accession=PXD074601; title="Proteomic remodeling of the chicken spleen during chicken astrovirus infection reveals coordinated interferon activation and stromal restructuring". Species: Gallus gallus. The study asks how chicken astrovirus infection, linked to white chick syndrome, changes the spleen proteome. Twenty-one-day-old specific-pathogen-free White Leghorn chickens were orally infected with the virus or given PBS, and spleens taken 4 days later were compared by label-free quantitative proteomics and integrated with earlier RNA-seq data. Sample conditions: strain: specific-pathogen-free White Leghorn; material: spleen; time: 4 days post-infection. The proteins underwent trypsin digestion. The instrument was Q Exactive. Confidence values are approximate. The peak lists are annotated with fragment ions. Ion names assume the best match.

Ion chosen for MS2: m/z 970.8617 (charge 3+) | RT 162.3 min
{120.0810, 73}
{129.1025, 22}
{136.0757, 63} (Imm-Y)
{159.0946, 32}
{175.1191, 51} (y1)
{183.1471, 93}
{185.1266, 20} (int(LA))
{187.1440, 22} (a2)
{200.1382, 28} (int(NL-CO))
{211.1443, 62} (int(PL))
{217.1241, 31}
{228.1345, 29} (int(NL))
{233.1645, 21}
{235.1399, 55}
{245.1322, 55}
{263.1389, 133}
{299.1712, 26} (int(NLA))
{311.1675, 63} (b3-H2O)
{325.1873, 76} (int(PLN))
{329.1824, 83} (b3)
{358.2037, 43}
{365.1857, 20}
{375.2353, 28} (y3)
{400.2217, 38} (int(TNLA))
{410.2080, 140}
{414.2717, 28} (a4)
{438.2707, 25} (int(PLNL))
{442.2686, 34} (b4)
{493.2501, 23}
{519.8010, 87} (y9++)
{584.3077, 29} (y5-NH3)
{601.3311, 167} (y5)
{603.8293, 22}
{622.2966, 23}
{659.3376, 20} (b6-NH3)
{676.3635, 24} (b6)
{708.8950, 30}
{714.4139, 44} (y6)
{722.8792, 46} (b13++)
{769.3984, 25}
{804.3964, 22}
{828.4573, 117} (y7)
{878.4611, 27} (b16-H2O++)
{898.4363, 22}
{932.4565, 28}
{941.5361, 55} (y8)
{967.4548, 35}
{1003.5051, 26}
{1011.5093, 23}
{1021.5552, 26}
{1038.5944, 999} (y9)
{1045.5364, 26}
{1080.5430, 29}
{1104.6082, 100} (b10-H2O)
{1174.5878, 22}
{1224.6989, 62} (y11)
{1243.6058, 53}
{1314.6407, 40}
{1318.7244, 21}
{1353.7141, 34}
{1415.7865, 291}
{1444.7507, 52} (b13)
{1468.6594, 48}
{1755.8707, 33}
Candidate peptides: {"LTNLAYLYLGHNALESVPLNLPESLR": "secure, 99%"}
Precursor mass error: -0.6 ppm; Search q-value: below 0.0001; Species: Gallus gallus; Order not fixed by the main ion series: L1-N3, A5-Y6, L7-A13, L14-E15, S16-V17, P22-E23, S24-L25